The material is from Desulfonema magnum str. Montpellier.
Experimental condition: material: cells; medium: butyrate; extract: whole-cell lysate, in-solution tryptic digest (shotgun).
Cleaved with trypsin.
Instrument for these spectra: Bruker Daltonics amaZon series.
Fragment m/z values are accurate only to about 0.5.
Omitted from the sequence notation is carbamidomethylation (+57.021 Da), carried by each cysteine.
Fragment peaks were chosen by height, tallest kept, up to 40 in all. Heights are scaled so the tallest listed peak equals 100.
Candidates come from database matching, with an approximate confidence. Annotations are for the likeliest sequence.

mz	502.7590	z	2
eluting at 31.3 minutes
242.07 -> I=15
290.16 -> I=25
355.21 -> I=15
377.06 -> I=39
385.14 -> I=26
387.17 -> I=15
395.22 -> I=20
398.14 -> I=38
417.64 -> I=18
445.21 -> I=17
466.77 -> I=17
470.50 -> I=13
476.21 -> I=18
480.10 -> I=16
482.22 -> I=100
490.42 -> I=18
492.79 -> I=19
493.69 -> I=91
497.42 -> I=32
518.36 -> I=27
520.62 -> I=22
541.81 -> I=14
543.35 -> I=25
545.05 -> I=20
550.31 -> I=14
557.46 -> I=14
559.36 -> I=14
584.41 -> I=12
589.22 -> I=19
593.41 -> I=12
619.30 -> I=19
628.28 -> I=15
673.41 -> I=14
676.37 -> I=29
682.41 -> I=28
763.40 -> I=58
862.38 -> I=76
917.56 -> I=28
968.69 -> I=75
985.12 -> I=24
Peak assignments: 290.16 y2, 377.06 y3, 490.42 y4, 619.30 y5, 676.37 y6, 763.40 y7, 862.38 y8, 242.07 b3, 628.28 b7, 493.69 prec-H2O 2+
Putative IDs:
1. AAVSGEISDR 0.99
Modified residues: none
Cleavages seen: 7 of 9
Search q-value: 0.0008
Source protein: Sulfatase N-terminal domain-containing protein (dnm_038540, A0A975BLJ5)
Position in protein: 421-430
Observed mass: 1003.503 Da
Residues whose order the peaks leave open: D9-R10